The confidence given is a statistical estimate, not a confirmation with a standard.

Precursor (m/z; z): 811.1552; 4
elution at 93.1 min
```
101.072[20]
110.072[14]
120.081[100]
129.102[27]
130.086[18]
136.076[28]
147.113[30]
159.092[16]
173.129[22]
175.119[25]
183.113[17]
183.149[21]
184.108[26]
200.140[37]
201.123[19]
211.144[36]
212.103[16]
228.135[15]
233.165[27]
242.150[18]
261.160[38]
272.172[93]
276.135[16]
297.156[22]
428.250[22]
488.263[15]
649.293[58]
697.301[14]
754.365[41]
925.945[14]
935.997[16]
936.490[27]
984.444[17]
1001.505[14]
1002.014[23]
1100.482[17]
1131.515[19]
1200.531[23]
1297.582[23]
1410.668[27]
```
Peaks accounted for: [(147.113, "y1"), (488.263, "y4"), (201.123, "y5^3"), (925.945, "y15^2"), (228.135, "b2"), (129.102, "y1-H2O"), (130.086, "y1-NH3"), (101.072, "a1"), (200.140, "a2"), (110.072, "immonium H"), (120.081, "immonium F"), (159.092, "immonium W")]
Top hit: QVFGQTTIHQHIPFNWDSEFVQLHFGK as its M+1 isotope
Reliability: 55%

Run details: Organism of origin: Homo sapiens. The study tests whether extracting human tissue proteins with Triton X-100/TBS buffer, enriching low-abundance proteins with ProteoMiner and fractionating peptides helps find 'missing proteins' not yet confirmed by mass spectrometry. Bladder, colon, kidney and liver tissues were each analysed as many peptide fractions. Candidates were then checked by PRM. enzyme=trypsin. The spectra were recorded with HCD fragmentation.